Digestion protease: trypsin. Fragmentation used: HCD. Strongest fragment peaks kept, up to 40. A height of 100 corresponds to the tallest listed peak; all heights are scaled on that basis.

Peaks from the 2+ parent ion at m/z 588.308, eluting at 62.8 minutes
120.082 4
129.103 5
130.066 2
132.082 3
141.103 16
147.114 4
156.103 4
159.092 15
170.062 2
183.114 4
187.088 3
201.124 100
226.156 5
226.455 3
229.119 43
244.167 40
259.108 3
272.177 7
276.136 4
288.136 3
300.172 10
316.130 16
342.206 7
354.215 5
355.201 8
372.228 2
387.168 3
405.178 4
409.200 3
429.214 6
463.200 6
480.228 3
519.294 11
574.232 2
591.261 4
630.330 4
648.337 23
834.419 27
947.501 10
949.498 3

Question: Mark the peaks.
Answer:
m/z 120.082: imm. F
m/z 129.103: y1-H2O
m/z 147.114: y1
m/z 159.092: imm. W
m/z 201.124: a2
m/z 226.156: y2-H2O
m/z 229.119: b2
m/z 244.167: y2
m/z 272.177: internal LW-CO
m/z 276.136: internal FQ
m/z 288.136: internal WE-CO
m/z 300.172: internal LW
m/z 316.130: internal WE
m/z 342.206: b3
m/z 354.215: y3-H2O
m/z 355.201: y3-NH3
m/z 372.228: y3
m/z 387.168: internal EFQ-H2O
m/z 405.178: internal EFQ
m/z 409.200: y6-NH3^2+
m/z 429.214: internal LWE
m/z 463.200: internal WEF
m/z 519.294: y4
m/z 591.261: internal WEFQ
m/z 630.330: y5-H2O
m/z 648.337: y5
m/z 834.419: y6
m/z 947.501: y7

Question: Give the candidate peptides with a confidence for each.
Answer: DILWEFQPK
Confidence: high

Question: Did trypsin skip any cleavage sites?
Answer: Zero.